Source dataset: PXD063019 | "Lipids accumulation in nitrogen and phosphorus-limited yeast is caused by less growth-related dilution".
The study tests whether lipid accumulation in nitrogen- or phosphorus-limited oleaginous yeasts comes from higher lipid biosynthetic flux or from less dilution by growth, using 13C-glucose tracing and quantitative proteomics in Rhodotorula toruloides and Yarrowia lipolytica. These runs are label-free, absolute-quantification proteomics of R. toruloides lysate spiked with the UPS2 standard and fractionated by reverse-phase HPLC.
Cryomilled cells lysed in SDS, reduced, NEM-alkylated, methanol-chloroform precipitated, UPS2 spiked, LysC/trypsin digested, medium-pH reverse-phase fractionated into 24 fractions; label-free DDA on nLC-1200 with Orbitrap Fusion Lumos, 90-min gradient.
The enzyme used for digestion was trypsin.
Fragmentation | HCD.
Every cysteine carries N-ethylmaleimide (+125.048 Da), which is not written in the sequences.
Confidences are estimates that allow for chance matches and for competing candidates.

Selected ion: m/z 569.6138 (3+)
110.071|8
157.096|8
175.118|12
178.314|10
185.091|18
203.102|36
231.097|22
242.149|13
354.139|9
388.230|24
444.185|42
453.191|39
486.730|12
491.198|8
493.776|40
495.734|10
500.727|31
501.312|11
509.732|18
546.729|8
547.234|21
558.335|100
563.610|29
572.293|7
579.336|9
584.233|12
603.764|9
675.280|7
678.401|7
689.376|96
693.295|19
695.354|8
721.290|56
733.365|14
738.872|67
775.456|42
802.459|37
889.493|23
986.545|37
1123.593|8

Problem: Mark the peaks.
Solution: y1 +R at 175.12 | y3 +VN at 388.23 | y4 +I at 501.31 | y5 +G at 558.34 | y6 +M at 689.38 | y7 +I at 802.46 | y8 +S at 889.49 | y9 +P at 986.55 | y9²⁺ at 493.78 | y10 +H at 1123.59 | y12²⁺ +HE at 695.35 | y13²⁺ +S at 738.87 | b2 +TE at 231.10 | b5 +SHE at 584.23 | b6 +H at 721.29 | b8²⁺ +PS at 453.19 | b9²⁺ +I at 509.73 | b11²⁺ +MG at 603.76 | b8-H2O²⁺ at 444.19 | b9-H2O²⁺ at 500.73 | a2 at 203.10 | a6 at 693.30 | precursor-H2O³⁺ at 563.61 | int(PS-CO) at 157.10 | int(PS) at 185.09 | int(ESH) at 354.14 | int(SHEH) at 491.20 | H immonium at 110.07

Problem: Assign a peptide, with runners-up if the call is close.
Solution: TESHEHPSIMGIVNR (0.99)

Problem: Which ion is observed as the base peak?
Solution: mz=558.335; ion=y5; description=the last 5 residues (GIVNR), charge 1+